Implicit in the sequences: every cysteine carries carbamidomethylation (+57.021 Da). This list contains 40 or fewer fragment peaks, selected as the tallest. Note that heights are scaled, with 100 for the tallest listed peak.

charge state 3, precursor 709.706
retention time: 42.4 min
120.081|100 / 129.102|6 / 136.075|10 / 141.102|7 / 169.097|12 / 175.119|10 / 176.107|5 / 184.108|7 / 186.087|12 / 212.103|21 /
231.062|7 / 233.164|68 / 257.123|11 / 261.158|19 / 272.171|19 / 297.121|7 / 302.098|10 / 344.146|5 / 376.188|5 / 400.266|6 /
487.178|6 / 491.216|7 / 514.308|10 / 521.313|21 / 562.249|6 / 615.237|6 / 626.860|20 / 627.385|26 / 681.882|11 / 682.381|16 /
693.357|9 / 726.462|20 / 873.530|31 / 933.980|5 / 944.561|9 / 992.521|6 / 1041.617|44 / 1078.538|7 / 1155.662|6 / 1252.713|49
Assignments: 175.119 -> y1+; 272.171 -> y2+; 400.266 -> y3+; 514.308 -> y4+; 726.462 -> y6+; 873.530 -> y7+; 944.561 -> y8+; 1041.617 -> y9+; 521.313 -> y9++; 1155.662 -> y10+; 1252.713 -> y11+; 626.860 -> y11++; 933.980 -> y17++; 261.158 -> b2+; 376.188 -> b3+; 491.216 -> b4+; 562.249 -> b5+; 682.381 -> y12-NH3++; 233.164 -> a2+; 141.102 -> int PA-CO; 169.097 -> int PA; 184.108 -> int PN-CO; 186.087 -> int GQ; 212.103 -> int PN; 231.062 -> int DD; 257.123 -> int QQ; 302.098 -> int DDA; 344.146 -> int LDD; 120.081 -> imm(F)
Possible sequences: {"FLDDAGQQPNPAFVLNKPR": "near certain, 99%"}
Molecular formula: C96H147N27O28 | Calculated monoisotopic mass: 2126.0909 Da | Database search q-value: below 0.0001

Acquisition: Proteins were proteolysed with trypsin. The fragmentation method was HCD, and the measurements were made on Q Exactive.